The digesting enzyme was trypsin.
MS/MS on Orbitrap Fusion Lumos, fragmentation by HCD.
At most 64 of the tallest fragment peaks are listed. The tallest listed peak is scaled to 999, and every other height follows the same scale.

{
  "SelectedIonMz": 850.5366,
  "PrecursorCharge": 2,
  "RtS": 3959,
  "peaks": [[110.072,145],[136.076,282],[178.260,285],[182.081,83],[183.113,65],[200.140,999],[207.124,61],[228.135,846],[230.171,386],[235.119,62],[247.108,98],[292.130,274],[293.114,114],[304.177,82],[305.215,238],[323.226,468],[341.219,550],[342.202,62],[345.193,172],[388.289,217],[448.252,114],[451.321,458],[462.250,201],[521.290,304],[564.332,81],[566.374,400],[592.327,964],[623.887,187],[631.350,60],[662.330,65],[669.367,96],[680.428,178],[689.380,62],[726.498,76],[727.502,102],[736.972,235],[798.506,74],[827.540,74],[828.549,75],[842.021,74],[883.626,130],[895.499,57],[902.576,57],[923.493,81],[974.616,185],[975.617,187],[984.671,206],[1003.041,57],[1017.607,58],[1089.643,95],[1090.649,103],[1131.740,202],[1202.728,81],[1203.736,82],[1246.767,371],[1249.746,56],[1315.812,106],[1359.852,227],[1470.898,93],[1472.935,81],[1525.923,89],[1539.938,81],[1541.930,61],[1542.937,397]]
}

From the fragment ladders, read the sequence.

The precursor's neutral mass is 1699.059 Da, given m/z 850.5366 and charge 2+.

y series from the C-terminal end, starting value H2O + H+ (19.018):
y1 451.321: +432.303 = K(+304.21)
y2 883.626: +432.305 = K(+304.21)
y3 984.671: +101.045 = T
y4 1131.740: +147.069 = F
y5 1246.767: +115.027 = D
y6 1359.852: +113.085 = L/I
y7 1472.935: +113.083 = L/I
From the last y ion to the whole peptide (MH+): 227.13 = possibly A + R, or L/I + N, or Q + V

b series, N-terminal end first, starting from the mass of a proton (1.007):
b2 228.135: +227.128 = possibly A + R, or L/I + N, or Q + V
b3 341.219: +113.084 = L/I
b 1249.746: +908.527 = a stretch of undetermined residues
(MH+ - H2O) less the final b ion: 432.31 = K(+304.21)

That gives [227.128]LLDFTK(+304.21)K(+304.21); these steps do not settle the rest. Any L could be I.

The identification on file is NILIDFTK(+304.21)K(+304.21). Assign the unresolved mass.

227.128 Da is NI, whose residues add up to 227.127.
Peptide mass: 1699.053 Da (calculated).

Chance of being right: 0.99
Matched peaks:
- a2, 200.140
- b2, 228.135
- cleaved tag, 305.215
- b3, 341.219
- int(LID), 342.202
- y1, 451.321
- y4++, 566.374
- y5++, 623.887
- y6++, 680.428
- y7++, 736.972
- precursor-NH3++, 842.021
- y2, 883.626
- y3, 984.671
- y4, 1131.740
- y5, 1246.767
- b8, 1249.746
- y6, 1359.852
- y7, 1472.935